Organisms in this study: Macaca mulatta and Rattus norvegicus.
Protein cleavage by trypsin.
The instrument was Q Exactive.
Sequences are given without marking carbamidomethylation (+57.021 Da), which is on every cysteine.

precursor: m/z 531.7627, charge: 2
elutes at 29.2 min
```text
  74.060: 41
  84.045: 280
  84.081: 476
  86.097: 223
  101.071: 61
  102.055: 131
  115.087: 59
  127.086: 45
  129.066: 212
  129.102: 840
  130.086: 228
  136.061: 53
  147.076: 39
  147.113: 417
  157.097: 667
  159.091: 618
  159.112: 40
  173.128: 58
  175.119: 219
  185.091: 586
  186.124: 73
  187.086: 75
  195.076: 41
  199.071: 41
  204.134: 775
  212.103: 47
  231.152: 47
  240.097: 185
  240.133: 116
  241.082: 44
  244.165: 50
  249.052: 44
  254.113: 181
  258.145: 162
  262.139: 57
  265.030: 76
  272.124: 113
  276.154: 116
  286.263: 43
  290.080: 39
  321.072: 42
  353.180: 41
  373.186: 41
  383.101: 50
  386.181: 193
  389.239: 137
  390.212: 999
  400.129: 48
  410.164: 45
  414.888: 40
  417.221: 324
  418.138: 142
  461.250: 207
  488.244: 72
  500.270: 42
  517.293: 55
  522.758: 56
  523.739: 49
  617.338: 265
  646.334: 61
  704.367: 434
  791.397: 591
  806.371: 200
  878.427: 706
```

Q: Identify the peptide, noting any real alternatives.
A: SPSSSSIGGQR
Probability correct: 0.99

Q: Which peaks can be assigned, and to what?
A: 84.045 imm Q-17 | 86.097 imm L/I | 101.071 imm Q | 157.097 a2 | 175.119 y1 | 185.091 b2 | 240.133 internal SIG-18 | 254.113 b3-18 | 258.145 internal SIG | 272.124 b3 | 417.221 y4 | 488.244 y10^2 | 522.758 precursor-18^2 | 617.338 y6 | 704.367 y7 | 791.397 y8 | 878.427 y9
Probable second peptide in the scan: EQCEQLEK (2+, m/z 532.24): 147.113 y1 | 276.154 y2 | 389.239 y3 | 418.138 b3 | 517.293 y4 | 646.334 y5 | 806.371 y6